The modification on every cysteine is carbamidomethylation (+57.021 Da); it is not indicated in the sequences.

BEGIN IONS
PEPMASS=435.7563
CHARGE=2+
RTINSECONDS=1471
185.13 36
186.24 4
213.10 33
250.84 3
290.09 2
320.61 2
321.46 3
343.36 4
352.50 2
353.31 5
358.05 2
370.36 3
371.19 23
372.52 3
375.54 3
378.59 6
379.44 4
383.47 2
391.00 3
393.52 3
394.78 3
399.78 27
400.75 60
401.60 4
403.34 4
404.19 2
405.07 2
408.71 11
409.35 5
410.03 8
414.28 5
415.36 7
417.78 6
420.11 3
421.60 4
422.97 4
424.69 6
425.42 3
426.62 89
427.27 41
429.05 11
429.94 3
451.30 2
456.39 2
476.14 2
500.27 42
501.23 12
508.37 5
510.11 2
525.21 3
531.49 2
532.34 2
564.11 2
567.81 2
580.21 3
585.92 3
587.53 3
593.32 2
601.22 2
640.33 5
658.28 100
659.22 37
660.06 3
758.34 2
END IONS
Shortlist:
#1 LVGTPLDR (0.99)
Modifications: none | Molecular formula: C38H67N11O12 | Calculated mass: 869.4971 Da | Intensity explained: 56% | Bonds covered: 5 of 7 | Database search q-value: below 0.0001 | Precursor neutral mass: 869.498 Da
Peak assignments: 658.28 = y6, 426.62 = precursor-H2O^2+, 500.27 = y4, 659.22 = y6 isotope, 185.13 = a2, 213.10 = b2, 371.19 = b4, 501.23 = y4 isotope, 640.33 = y6-H2O, 403.34 = y3, 601.22 = y5, 290.09 = y2

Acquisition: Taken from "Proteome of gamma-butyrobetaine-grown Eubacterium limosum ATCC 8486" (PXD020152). In terms of species, the sample is from Eubacterium limosum. The sample: strain: ATCC 8486; genome: CP019962.1; material: cells; treatment: gamma-butyrobetaine as growth substrate; dose: 50 mM; medium: defined anaerobic low salt medium. Cleaved with trypsin. Acquisition instrument: Orbitrap Fusion. Fragment tolerance: 0.5 m/z.